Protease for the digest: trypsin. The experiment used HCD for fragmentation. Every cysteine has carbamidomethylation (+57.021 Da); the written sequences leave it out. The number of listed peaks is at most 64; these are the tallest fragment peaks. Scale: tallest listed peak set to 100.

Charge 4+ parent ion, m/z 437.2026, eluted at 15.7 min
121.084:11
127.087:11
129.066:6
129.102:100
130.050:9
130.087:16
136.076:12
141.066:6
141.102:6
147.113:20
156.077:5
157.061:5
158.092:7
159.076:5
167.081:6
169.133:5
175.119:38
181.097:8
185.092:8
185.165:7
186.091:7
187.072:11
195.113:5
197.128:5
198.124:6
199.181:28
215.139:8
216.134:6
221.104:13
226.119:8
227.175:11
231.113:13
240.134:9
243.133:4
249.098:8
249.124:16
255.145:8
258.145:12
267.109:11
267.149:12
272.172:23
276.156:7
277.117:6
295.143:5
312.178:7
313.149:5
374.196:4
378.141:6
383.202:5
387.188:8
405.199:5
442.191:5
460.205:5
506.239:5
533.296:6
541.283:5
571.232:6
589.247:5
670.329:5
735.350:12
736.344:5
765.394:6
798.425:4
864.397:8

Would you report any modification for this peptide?
No, there is none to report.

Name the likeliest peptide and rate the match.
SKGEGEFFESDKEEK (prob. 99%)

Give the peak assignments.
ion	m/z
y1+ +K	147.113
y2+ +E	276.156
y3+ +E	405.199
y4+ +K	533.296
y4++	267.149
y6+ +SD	735.350
y7+ +E	864.397
y8++ +F	506.239
b2+ +SK	216.134
y1-H2O+	129.102
y1-NH3+	130.087
y2-H2O+	258.145
y3-H2O+	387.188
b2-H2O+	198.124
b3-H2O+	255.145
b5-NH3+	442.191
b6-NH3+	571.232
int. ESDK	460.205